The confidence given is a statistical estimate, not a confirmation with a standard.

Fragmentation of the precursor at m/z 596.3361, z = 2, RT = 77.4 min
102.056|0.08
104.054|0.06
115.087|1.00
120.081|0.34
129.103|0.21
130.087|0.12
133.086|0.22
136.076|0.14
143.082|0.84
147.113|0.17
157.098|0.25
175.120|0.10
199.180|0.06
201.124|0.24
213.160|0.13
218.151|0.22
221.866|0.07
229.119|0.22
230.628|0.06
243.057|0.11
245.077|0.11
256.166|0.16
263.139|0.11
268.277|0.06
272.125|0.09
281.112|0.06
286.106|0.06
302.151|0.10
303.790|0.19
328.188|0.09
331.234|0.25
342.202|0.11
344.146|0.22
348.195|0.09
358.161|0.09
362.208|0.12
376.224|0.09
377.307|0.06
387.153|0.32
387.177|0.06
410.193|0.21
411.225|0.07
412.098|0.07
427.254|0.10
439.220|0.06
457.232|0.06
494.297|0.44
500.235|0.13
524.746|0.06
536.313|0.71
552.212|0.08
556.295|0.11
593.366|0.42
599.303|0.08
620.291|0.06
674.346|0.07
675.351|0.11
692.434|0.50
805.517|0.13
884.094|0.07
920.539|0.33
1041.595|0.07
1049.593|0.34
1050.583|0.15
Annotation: 147.11 y1, 218.15 y2, 331.23 y3, 494.30 y4, 593.37 y5, 692.43 y6, 805.52 y7, 920.54 y8, 1049.59 y9, 143.08 b1, 272.13 b2, 387.15 b3, 500.24 b4, 599.30 b5, 129.10 y1-18, 130.09 y1-17, 201.12 y2-17, 115.09 a1, 213.16 internal-LV, 229.12 internal-DL, 245.08 internal-ED, 263.14 internal-VY, 328.19 internal-DLV, 348.20 internal-YLA, 358.16 internal-EDL, 362.21 internal-VVY, 376.22 internal-VYL, 427.25 internal-DLVV, 457.23 internal-EDLV, 102.06 imm. E, 136.08 imm. Y
Candidate: [Carbamyl]-VEDLVVYLAK
Match confidence: 90%
PTMs: carbamylation on the N-terminus; Chemical formula: C55H90N12O17; Calculated mass: 1190.6547 Da; Error: +2.5 ppm; Explained intensity: 63%; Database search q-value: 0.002; Precursor neutral mass: 1190.658 Da; Stretches of unproven order: none

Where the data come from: The biological material was derived from Actinia fragacea. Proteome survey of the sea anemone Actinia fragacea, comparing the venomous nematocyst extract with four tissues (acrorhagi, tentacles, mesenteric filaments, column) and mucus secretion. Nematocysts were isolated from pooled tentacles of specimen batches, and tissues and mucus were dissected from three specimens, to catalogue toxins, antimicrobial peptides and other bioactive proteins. Digestion was done with trypsin. Acquired on Q Exactive HF with HCD.